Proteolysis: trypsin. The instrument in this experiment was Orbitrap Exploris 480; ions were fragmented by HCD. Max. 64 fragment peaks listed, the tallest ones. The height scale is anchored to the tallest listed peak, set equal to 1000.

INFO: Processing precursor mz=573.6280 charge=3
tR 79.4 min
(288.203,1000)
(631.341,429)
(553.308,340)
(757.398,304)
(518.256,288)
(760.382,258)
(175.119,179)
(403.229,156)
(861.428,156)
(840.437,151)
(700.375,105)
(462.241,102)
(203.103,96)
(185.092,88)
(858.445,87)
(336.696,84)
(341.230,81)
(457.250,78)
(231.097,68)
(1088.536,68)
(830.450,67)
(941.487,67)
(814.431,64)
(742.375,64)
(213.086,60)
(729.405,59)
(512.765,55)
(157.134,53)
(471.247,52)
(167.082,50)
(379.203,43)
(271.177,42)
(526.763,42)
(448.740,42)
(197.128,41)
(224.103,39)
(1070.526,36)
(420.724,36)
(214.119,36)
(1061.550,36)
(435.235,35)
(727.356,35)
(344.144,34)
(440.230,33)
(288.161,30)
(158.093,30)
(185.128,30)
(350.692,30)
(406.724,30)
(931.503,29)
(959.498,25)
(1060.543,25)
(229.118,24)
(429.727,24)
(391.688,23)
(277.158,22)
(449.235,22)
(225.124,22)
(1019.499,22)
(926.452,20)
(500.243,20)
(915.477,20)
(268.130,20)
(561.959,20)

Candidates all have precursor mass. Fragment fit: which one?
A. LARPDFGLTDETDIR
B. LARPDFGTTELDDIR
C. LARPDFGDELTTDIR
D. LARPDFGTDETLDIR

LARPDFGTTELDDIR, listed as B.

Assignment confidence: confident
Interpreted peaks: 157.134 = a2, 158.093 = y1-NH3, 175.119 = y1, 185.092 = internal-PD-CO, 185.128 = b2, 203.103 = internal-TT, 213.086 = internal-PD, 229.118 = internal-LD, 231.097 = internal-TE, 271.177 = y2-NH3, 277.158 = b5²⁺, 288.203 = y2, 341.230 = b3, 344.144 = internal-LDD, 350.692 = b6²⁺, 379.203 = b7²⁺, 403.229 = y3, 420.724 = b8-H2O²⁺, 429.727 = b8²⁺, 471.247 = b9-H2O²⁺, 500.243 = y4-H2O, 518.256 = y4, 553.308 = b5, 631.341 = y5, 700.375 = b6, 729.405 = a7, 742.375 = y6-H2O, 757.398 = b7, 760.382 = y6, 830.450 = a8, 840.437 = b8-H2O, 858.445 = b8, 861.428 = y7, 931.503 = a9, 941.487 = b9-H2O, 959.498 = b9, 1019.499 = y9, 1060.543 = a10, 1070.526 = b10-H2O, 1088.536 = b10